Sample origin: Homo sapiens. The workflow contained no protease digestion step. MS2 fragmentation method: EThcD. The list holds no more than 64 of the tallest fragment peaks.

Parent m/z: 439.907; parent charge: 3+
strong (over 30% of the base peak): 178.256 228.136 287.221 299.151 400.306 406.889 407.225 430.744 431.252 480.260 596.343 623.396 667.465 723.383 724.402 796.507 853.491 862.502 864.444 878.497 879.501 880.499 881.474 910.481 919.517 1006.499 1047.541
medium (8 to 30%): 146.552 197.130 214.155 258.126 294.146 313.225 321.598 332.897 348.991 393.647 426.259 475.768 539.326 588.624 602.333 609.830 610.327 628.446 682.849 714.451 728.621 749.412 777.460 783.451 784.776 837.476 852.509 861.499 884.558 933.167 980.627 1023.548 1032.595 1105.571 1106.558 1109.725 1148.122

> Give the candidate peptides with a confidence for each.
{"VPVEPGQWHRL": 0.99}

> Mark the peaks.
197.130 (b2), 214.155 (c2), 313.225 (c3), 406.889 (y10+++), 407.225 (y10+++ M+1), 539.326 (c5), 596.343 (c6), 609.830 (y10++), 610.327 (y10++ M+1), 723.383 (z5), 724.402 (c7), 910.481 (c8), 1006.499 (z8), 1047.541 (c9), 1105.571 (z9)